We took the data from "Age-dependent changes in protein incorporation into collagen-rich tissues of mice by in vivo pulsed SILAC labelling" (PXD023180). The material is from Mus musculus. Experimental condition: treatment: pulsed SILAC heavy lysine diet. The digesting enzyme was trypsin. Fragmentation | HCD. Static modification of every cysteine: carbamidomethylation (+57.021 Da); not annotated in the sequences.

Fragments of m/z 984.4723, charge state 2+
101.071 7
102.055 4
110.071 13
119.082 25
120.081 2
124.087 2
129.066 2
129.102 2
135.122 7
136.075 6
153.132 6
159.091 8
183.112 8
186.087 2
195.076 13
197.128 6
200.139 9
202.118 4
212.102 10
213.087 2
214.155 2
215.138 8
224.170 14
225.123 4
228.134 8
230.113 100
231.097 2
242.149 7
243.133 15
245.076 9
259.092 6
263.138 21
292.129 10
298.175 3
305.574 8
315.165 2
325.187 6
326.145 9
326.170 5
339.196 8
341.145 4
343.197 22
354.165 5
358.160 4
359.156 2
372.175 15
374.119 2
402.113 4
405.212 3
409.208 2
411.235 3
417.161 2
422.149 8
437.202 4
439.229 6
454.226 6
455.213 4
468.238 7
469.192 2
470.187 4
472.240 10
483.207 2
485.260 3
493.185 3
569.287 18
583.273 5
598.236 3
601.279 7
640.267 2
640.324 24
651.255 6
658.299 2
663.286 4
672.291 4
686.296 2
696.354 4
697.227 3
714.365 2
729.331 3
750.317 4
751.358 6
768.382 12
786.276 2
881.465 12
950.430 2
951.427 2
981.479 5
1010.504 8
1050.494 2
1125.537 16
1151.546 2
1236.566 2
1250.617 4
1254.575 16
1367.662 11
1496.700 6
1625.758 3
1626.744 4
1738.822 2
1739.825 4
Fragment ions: 101.07 (imm. Q), 102.06 (imm. E), 135.12 (y1-H2O), 153.13 (y1), 202.12 (a2), 212.10 (b2-H2O), 213.09 (b2-NH3), 214.16 (QL-CO internal), 215.14 (LE-CO internal), 224.17 (y2), 225.12 (LE-H2O internal), 230.11 (b2), 231.10 (TE internal), 242.15 (QL internal), 243.13 (LE internal), 245.08 (ED internal), 259.09 (EE internal), 325.19 (b3-H2O), 326.17 (b3-NH3), 339.20 (y3), 343.20 (b3), 354.17 (LEE-H2O internal), 358.16 (LED internal), 372.18 (LEE internal), 374.12 (EDE internal), 417.16 (ATED internal), 454.23 (b4-H2O), 455.21 (b4-NH3), 468.24 (y4), 472.24 (b4), 485.26 (LEEL internal), 569.29 (y5), 583.27 (b5-H2O), 601.28 (b5), 640.32 (y6), 696.35 (b6-H2O), 714.37 (b6), 751.36 (y7-NH3), 768.38 (y7), 881.47 (y8), 1010.50 (y9), 1125.54 (y10), 1236.57 (y11-H2O), 1254.58 (y11), 1367.66 (y12), 1496.70 (y13), 1625.76 (y14), 1738.82 (y15)
Possible identities:
  TQLEELEDELQATEDAK[+6.0201] [99%]
Mods: a heavy SILAC label on K17 | Molecular formula: C75[13C]6H132N20O36 | Monoisotopic mass: 1966.9314 Da | Mass error: -0.7 ppm | Backbone bonds with an ion: 15 of 16 | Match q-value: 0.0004 | Measured neutral mass: 1966.930 Da | Order not shown by the fragments: T1-Q2